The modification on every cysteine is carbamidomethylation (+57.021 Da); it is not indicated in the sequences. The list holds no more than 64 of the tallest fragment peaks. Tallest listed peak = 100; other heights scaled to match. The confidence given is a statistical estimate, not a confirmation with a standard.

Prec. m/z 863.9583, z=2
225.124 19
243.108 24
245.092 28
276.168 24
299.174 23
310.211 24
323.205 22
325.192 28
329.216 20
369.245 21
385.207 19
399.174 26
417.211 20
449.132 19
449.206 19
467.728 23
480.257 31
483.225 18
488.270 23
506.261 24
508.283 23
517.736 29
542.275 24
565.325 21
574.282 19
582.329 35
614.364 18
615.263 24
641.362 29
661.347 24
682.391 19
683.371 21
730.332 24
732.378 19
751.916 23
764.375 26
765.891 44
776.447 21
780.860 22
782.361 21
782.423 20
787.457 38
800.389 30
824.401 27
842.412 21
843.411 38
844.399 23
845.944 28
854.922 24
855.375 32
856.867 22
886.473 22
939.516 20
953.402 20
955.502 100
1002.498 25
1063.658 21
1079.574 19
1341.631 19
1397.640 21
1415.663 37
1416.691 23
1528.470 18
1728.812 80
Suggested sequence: VVIGSSTQLCTFSSIK - probable, 90%
PTMs: only the fixed ones | Elemental formula: C75H127N19O25S | Calculated monoisotopic mass: 1725.8971 Da | Share of listed intensity explained: 17% | Cleavages seen: 6 of 15 | Protein: Solute carrier family 25 member 35 (Slc25a35, Q5SWT3) | Residues the ladder does not order: V1-I3, S5-T7, T11-K16
Peak labels: 329.216 y(3)-H2O, 369.245 b(4), 542.275 y(9)++, 682.391 y(6), 824.401 y(7)-H2O, 842.412 y(7), 955.502 y(8), 1341.631 y(12)-NH3, 1415.663 y(13)

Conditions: Material from Mus musculus was analysed. Experimental condition: material: sperm from caudal epididymis; time: 8 weeks old; multiplexed genotypes: Tmem232 knockout and wild type. Proteins were proteolysed with trypsin. What were the spectra measured on? timsTOF Pro. Fragment peaks have been charge-reduced to 1+ wherever their charge could be determined.